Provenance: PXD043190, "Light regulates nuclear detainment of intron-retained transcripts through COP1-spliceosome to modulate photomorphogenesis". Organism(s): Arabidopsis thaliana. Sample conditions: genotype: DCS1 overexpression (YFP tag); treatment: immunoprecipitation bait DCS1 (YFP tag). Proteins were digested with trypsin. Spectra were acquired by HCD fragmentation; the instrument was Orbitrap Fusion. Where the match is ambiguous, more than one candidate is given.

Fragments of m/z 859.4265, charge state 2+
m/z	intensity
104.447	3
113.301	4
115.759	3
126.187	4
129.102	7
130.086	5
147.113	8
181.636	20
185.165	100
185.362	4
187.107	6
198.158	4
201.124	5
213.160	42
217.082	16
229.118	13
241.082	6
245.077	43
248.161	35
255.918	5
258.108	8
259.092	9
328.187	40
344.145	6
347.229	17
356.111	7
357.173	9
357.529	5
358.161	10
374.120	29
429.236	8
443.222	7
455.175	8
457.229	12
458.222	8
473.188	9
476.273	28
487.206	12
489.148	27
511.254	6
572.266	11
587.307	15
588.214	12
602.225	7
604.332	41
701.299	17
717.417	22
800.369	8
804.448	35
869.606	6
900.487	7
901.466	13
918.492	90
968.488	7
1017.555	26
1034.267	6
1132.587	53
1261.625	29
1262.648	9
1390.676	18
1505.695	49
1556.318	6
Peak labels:
mz,ion
147.113,y1
248.161,y2
347.229,y3
476.273,y4
604.332,y5
717.417,y6
804.448,y7
918.492,y8
1017.555,y9
1132.587,y10
1261.625,y11
1390.676,y12
1505.695,y13
213.160,b2
328.187,b3
457.229,b4
701.299,b6
800.369,b7
129.102,y1-H2O
130.086,y1-NH3
587.307,y5-NH3
900.487,y8-H2O
901.466,y8-NH3
185.165,a2
429.236,a4
201.124,int. SI
217.082,int. DE-CO
229.118,int. LD
241.082,int. EE-H2O
245.077,int. DE
258.108,int. QE
259.092,int. EE
344.145,int. EDV
356.111,int. DEE-H2O
358.161,int. LDE
374.120,int. DEE
443.222,int. NSIQ
458.222,int. SIQE
473.188,int. EEDV
487.206,int. LDEE
489.148,int. DEED
Best hit: VLDEEDVNSIQEVTK (99%)
Modifications: none; Formula: C72H120N18O30; Calculated mass: 1716.8418 Da; Precursor error: -1.9 ppm; Order not fixed by the main ion series: V1-L2